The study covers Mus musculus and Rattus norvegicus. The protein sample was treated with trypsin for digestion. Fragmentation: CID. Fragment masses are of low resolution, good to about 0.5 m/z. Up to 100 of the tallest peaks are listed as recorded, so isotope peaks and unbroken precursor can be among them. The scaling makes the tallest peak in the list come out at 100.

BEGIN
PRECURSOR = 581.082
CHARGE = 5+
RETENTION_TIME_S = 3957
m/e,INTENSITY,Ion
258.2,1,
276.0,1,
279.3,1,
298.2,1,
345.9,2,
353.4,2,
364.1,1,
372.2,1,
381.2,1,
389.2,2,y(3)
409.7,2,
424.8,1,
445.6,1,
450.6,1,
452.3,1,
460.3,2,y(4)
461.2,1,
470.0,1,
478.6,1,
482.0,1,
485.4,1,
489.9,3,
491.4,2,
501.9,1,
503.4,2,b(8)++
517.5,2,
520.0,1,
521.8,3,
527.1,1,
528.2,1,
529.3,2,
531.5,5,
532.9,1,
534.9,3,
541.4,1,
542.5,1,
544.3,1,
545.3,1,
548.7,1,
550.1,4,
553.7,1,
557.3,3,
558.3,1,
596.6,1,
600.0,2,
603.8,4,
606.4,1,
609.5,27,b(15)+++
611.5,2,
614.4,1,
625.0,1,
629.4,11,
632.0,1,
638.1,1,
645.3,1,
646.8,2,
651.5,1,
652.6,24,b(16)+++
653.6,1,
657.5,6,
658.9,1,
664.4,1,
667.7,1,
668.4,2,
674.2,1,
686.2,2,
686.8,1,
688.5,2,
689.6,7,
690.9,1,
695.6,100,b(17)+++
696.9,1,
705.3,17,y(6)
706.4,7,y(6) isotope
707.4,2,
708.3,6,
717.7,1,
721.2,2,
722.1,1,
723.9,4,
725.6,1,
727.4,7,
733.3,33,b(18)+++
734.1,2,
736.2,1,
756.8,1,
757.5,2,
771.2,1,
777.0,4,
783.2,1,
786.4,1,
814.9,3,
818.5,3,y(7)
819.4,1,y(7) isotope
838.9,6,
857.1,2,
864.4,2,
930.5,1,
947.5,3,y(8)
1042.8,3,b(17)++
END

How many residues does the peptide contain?
Residue count: 24.

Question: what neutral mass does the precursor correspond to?
2900.374 Da; that is (m/z − 1.00728) times 5.

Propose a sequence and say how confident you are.
1. RREDSM(+15.99)VDNSQHLQIEELMNALEK (99%)

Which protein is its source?
ERC protein 2 (Erc2, Q6PH08, Mus musculus), residues 788 to 811 (other genes whose proteins hold it: 1).

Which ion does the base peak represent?
The peak at m/z 695.6 is assigned to b(17)+++, which represents the first 17 residues (RREDSMVDNSQHLQIEE), charge 3+.

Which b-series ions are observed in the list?
b8, b15, b16, b17 and b18.